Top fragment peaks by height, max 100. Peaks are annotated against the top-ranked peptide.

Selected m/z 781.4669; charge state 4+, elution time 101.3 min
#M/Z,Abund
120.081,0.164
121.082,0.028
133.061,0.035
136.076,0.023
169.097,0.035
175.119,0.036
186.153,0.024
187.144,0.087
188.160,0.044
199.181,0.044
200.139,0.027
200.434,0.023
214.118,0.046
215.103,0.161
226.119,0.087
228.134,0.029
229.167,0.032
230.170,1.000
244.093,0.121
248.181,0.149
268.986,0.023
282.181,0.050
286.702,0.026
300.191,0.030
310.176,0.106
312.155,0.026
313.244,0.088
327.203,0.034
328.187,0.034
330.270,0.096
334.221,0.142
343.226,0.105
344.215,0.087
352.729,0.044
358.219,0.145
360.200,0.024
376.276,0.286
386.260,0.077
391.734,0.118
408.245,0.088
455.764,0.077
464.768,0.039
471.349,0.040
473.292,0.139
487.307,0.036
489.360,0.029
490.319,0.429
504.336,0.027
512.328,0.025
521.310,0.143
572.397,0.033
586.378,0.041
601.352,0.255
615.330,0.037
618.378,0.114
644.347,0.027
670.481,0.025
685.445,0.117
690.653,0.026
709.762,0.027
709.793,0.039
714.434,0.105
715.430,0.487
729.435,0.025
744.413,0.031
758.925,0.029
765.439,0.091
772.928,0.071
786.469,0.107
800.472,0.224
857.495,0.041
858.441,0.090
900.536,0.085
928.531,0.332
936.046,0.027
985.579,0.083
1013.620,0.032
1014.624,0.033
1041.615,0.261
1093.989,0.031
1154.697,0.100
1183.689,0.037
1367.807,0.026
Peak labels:
y1 +K(+229.16)	376.276
y2 +N	490.319
y3 +Q	618.378
y4 +P	715.430
y4(2+)	358.219
y5 +A	786.469
y9(2+)	765.439
b2 +(+42.01)-AT	215.103
b3 +L	328.187
b4 +K(+229.16)	685.445
b4(2+)	343.226
b5 +D	800.472
b6 +Q	928.531
b6(2+)	464.768
b7 +L	1041.615
b7(2+)	521.310
b8 +I	1154.697
b10 +VN	1367.807
y2-NH3	473.292
y3-NH3	601.352
b3-H2O	310.176
b4-H2O(2+)	334.221
b5-H2O(2+)	391.734
b6-H2O(2+)	455.764
a3	300.191
a6	900.536
a7	1013.620
internal-AP	169.097
internal-NL-CO	200.139
internal-VN	214.118
internal-PQ	226.119
internal-NL	228.134
internal-DQ	244.093
internal-IVN	327.203
internal-LK(+229.16)	471.349
internal-K(+229.16)E	487.307
internal-TLK(+229.16)	572.397
internal-LK(+229.16)D	586.378
internal-LK(+229.16)DQ	714.434
internal-LK(+229.16)EE	729.435
internal-K(+229.16)EEQ	744.413
whole tag	230.170
a7 isotope	1014.624
Ranking:
1) (+42.01)-ATLK(+229.16)DQLIVNLLK(+229.16)EEQAPQNK(+229.16) (prob. 0.99)
Precursor mass error: +2.1 ppm | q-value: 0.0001 | Observed mass: 3121.838 Da | Order not shown by the fragments: A1-T2, V9-N10, K13-Q16

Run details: The biological material was derived from Mus musculus. Recorded for this sample: material: liver. The sample was digested using trypsin. Mass spectrometer used: Q Exactive HF.